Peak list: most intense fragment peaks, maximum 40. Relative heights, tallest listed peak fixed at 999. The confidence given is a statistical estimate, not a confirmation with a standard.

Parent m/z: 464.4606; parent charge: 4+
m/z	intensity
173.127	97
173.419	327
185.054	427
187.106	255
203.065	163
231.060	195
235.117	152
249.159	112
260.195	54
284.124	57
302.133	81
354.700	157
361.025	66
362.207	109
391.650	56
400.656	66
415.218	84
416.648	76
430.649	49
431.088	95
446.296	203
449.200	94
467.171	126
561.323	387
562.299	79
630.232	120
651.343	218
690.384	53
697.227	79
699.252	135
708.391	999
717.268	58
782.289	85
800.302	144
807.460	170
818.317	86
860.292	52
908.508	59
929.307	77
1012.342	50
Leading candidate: DDPHAC[+58.0055]YSTVFDK[+58.0055]LK - medium, 75%; anything else - very low, 25%
Measured neutral mass: 1853.813 Da
Peak annotations:
203.065 a2
231.060 b2
235.117 internal PH
260.195 y2
302.133 internal DK[+58.0055]
354.700 y5^2
415.218 internal DK[+58.0055]L
430.649 b7^2
446.296 y3
449.200 internal FDK[+58.0055]
467.171 internal PHAC[+58.0055]
561.323 y4
630.232 internal PHAC[+58.0055]Y
690.384 y5-18
697.227 b6
708.391 y5
717.268 internal PHAC[+58.0055]YS
807.460 y6
860.292 b7
908.508 y7
929.307 b8-18

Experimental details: The sample was sourced from Homo sapiens. The sample: strain: adipose-derived mesenchymal stromal cells; material: conditioned medium; treatment: none (resting); extract: proteins retained on 3 kDa filter. Proteins were digested with trypsin. Recorded on Orbitrap Fusion.